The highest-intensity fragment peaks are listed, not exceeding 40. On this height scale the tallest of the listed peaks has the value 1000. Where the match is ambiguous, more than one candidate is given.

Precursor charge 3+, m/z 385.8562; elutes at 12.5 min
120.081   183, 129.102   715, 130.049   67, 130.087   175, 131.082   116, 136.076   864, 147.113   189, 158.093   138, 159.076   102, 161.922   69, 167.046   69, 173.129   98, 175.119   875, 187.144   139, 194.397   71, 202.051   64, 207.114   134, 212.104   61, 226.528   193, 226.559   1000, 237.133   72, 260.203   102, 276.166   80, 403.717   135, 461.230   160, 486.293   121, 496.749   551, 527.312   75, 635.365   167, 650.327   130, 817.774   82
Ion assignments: 175.119 [y_1], 276.166 [y_2], 650.327 [y_6], 403.717 [y_7 2+], 461.230 [y_8 2+], 496.749 [y_9 2+], 158.093 [y_1-NH3], 207.114 [a_2], 212.104 [int. PGG], 136.076 [imm. Y]
First choice: YADRPGGYTR, 0.99
Mods: none | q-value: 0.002 | Source protein: Ribosomal protein L17 (FOMPIDRAFT_1022093, S8EI69)

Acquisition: Sample species: Fomitopsis pinicola. The proteins underwent trypsin digestion. The instrument in this experiment was Orbitrap Exploris 480.